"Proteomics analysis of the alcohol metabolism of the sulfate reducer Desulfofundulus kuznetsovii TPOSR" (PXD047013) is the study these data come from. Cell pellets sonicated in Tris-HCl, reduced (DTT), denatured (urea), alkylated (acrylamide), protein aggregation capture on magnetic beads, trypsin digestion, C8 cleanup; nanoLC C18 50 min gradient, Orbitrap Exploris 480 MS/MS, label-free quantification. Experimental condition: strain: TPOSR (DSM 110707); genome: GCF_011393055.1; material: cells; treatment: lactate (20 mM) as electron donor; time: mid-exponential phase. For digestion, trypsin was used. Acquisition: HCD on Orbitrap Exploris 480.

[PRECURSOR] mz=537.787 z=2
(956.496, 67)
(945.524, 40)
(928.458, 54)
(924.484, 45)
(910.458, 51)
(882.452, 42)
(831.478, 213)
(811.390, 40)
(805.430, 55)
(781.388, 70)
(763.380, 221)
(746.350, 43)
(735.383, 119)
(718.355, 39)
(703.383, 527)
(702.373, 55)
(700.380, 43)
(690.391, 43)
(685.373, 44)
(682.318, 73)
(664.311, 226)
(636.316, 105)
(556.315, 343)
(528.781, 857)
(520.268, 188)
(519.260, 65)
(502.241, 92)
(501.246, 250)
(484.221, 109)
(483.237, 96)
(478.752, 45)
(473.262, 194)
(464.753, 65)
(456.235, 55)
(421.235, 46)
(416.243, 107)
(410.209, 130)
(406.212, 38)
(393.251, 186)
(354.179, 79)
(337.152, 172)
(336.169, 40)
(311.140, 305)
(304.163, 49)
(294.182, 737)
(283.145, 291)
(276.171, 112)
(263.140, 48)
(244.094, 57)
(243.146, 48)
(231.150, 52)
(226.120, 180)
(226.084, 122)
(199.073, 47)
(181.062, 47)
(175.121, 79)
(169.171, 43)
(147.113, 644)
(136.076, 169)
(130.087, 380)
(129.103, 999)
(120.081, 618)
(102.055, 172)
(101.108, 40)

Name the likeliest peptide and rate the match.
ENKFYVFK [confident]

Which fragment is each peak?
immonium K = 101.108; a1 = 102.055; immonium F = 120.081; y1-H2O = 129.103; y1-NH3 = 130.087; immonium Y = 136.076; y1 = 147.113; b2-H2O = 226.084; internal-NK = 243.146; b2 = 244.094; internal-YV = 263.140; y2-H2O = 276.171; internal-FY-CO = 283.145; y2 = 294.182; internal-FY = 311.140; b3-H2O = 354.179; y3 = 393.251; internal-FYV = 410.209; y6(2+) = 416.243; y7-NH3(2+) = 464.753; y7(2+) = 473.262; b4-H2O = 501.246; b4 = 519.260; precursor-H2O(2+) = 528.781; y4 = 556.315; b5-H2O = 664.311; b5 = 682.318; y5 = 703.383; b6-H2O = 763.380; b6 = 781.388; y6 = 831.478; b7 = 928.458; y7 = 945.524

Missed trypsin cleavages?
Missed sites: 1, after K3.

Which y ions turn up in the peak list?
y1, y2, y3, y4, y5, y6 and y7.

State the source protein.
Adenylyl-sulfate reductase subunit alpha (aprA, A0A6N7ITY8, Desulfofundulus thermobenzoicus), residues 185 to 192 (not unique: other genes encoding it, 2).